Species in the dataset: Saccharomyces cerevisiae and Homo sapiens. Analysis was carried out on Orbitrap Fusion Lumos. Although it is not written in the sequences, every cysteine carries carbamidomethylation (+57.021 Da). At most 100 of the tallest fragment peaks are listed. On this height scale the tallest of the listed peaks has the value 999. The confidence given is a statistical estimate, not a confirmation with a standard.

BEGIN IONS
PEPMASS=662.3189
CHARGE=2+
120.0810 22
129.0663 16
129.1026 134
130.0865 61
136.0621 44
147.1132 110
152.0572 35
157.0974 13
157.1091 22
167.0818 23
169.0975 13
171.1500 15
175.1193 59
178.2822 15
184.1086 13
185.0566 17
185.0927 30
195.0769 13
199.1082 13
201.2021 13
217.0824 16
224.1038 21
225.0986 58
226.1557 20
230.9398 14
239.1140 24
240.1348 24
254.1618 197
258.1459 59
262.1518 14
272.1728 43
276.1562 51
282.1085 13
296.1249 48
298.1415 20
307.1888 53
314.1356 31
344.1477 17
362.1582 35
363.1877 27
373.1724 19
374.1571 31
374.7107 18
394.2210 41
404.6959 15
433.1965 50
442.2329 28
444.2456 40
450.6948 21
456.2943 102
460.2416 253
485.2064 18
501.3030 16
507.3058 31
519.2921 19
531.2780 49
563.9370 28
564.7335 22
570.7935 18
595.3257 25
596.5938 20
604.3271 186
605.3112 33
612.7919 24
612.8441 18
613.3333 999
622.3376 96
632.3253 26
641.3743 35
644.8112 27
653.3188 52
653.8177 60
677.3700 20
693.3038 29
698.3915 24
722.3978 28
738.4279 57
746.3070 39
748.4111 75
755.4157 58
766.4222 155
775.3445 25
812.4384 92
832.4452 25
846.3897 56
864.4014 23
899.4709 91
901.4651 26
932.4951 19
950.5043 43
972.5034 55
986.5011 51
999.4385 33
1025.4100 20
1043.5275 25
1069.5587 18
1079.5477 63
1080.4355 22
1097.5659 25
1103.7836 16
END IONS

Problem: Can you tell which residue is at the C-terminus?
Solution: Lysine, written K.

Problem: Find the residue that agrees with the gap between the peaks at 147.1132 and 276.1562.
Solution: The step is 129.0430; glutamate (E) has residue mass 129.0426 and matches it.

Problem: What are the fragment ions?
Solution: y_1+ at 147.1132; y_2+ at 276.1562; y_3+ at 363.1877; y_4+ at 460.2416; y_5+ at 531.2780; y_6+ at 632.3253; y_8+ at 832.4452; y_9+ at 999.4385; b_2+ at 254.1618; b_8+ at 864.4014; y_1-H2O+ at 129.1026; y_1-NH3+ at 130.0865; y_2-H2O+ at 258.1459; y_4-H2O+ at 442.2329; y_9-H3PO4+ at 901.4651; y_10-H3PO4+ at 972.5034; y_11-H3PO4+ at 1069.5587; b_3-H2O+ at 307.1888; b_4-H3PO4+ at 394.2210; b_5-H3PO4+ at 507.3058; b_7-H2O+ at 775.3445; b_8-H3PO4+ at 766.4222; b_8-H2O+ at 846.3897; b_10-H3PO4+ at 950.5043; b_11-H3PO4+ at 1079.5477; prec-H3PO4++ at 613.3333; prec-H2O++ at 653.3188; internal PS-CO at 157.0974; internal PS-H2O at 167.0818; internal PA at 169.0975; internal PS at 185.0927; internal SE at 217.0824; internal PSE-H2O at 296.1249; internal PSE at 314.1356; prec-H2O++ isotope at 653.8177

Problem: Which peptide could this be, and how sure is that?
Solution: RPAS(ph)LSTAPSEK [high, 95%]

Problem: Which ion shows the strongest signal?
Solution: m/z 613.3333 is assigned as prec-H3PO4++, that is, the whole peptide after loss of phosphoric acid.

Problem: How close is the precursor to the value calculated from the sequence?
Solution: Calculated m/z 662.3188 implies an error of +0.1 ppm.